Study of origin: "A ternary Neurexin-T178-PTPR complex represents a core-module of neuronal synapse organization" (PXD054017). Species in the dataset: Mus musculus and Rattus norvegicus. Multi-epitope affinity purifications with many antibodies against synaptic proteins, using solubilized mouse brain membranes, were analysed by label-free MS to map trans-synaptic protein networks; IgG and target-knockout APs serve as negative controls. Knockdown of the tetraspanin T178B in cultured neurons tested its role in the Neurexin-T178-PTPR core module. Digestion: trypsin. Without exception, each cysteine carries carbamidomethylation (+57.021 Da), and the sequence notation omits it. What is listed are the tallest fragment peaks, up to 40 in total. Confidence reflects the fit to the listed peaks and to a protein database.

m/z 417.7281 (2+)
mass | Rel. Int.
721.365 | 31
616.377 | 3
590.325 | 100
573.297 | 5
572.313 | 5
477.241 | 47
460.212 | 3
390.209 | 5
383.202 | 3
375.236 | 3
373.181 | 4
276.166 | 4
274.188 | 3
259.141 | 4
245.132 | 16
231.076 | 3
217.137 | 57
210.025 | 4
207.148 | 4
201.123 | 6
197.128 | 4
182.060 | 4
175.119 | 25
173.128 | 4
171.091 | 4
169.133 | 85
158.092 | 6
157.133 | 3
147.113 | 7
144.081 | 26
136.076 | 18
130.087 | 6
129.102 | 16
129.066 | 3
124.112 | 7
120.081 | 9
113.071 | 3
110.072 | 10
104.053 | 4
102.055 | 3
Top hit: LMISNTR (99%)
Modified residues: none; Formula: C34H63N11O11S; Precursor error: -1.5 ppm; Explained intensity: 59%; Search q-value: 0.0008; Observed mass: 833.442 Da; Order taken from the database: none
Annotated peaks: 104.05 imm. M, 158.09 y1-NH3, 173.13 internal IS-CO, 175.12 y1, 201.12 internal IS, 217.14 a2, 245.13 b2, 259.14 y2-NH3, 276.17 y2, 373.18 y3-NH3, 390.21 y3, 460.21 y4-NH3, 477.24 y4, 572.31 y5-H2O, 573.30 y5-NH3, 590.33 y5, 721.37 y6